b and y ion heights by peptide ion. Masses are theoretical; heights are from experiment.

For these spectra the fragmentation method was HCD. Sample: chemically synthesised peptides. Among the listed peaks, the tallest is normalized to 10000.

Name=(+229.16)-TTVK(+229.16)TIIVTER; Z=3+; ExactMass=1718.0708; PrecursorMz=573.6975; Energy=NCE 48
 mass/charge    abundance          ion
     175.119        10000           y1
     304.162          900           y2
     331.218         2500           b1
     405.209          900           y3
     432.266         3201           b2
     444.800         3501         b4²⁺
     495.323         5698         b5²⁺
     504.278          900           y4
     531.334         1700           b3
     551.865         3899         b6²⁺
     608.407         1200         b7²⁺
     617.362         1300           y5
     730.446         1100           y6
     831.493         1000           y7
    1388.867          200          y10

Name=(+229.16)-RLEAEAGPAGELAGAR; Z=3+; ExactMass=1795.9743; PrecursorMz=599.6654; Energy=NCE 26
 mass/charge    abundance          ion
     175.119          900           y1
     314.703         1200         b3²⁺
     374.215          900           y4
     414.742         7500         b5²⁺
     421.230         9102         y9²⁺
     449.741         2900        y10²⁺
     450.261         4900         b6²⁺
     478.772        10000         b7²⁺
     485.259          800        y11²⁺
     487.299         4700           y5
     527.298         2700         b8²⁺
     562.817         6499         b9²⁺
     591.327         3101        b10²⁺
     616.341         1100           y6
     655.849         8999        b11²⁺
     673.363         5498           y7
     712.391         3601        b12²⁺
     744.400         2700           y8
     747.909         3899        b13²⁺
     811.939         3899        b15²⁺
     828.478         1300           b5
     841.453         3799           y9
     898.474         3101          y10
     899.515         2800           b6
     956.536         3899           b7
     969.511         3601          y11
    1169.591          900          y13

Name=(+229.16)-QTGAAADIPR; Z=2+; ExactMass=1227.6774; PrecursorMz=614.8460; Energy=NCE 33
 mass/charge    abundance          ion
     175.119         1300           y1
     272.172         1600           y2
     358.229         1801           b1
     385.256        10000           y3
     459.276          500           b2
     500.283          100           y4
     516.298          200           b3
     587.335          500           b4
     642.357          100           y6
     658.372          400           b5
     729.409          200           b6
     770.416          300           y8
     844.436         3899           b7
     871.463          600           y9
     957.520          700           b8